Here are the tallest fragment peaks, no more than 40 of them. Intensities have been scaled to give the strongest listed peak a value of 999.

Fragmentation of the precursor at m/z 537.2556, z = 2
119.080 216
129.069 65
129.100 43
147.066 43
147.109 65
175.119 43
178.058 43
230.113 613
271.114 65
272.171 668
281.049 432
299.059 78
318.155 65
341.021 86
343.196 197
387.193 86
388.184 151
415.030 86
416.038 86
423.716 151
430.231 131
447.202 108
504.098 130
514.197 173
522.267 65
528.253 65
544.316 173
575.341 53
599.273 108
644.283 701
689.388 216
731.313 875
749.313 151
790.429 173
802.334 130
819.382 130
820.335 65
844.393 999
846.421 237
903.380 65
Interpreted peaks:
- y(1) +R, 175.119
- y(2) +P, 272.171
- y(3) +D, 387.193
- y(5) +PC[+57.0215], 644.283
- y(6) +S, 731.313
- y(7) +L, 844.393
- b(2) +TQ, 230.113
- b(3) +L, 343.196
- b(4) +S, 430.231
- b(7) +PC[+57.0215]D, 802.334
- prec-H2O(2+), 528.253
Candidates:
#1 TQLSPC[+57.0215]DPR 0.99
PTMs: carbamidomethylation on C6; Chemical formula: C43H72N14O16S; Calculated monoisotopic mass: 1072.4971 Da; Bonds covered: 6 of 8; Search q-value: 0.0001; Source protein: CD2 like (CEY00_Acc06992, A0A2R6RH55); Location: 60-68; Neutral mass: 1072.497 Da; Stretches of unproven order: T1-Q2, P5-C6

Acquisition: Organism(s): Actinidia chinensis. Extracellular vesicles (pollensomes) were isolated from the medium of kiwi pollen germinated in vitro and profiled by proteomics. The aim was to characterise the vesicle proteome and its markers such as ALIX homolog. EVs pelleted by ultracentrifugation (100000 g) from germination medium, lysed in RIPA, S-trap trypsin digestion, RP-HPLC (C18 microflow) on TripleTOF 6600+, data-dependent acquisition (Top 30). Conditions of this sample: material: extracellular vesicles from pollen; treatment: germinated pollen; medium: germination medium (10% sucrose, boric acid, calcium nitrate). Proteolytic enzyme: trypsin. Tandem mass spectra were obtained on TripleTOF 6600.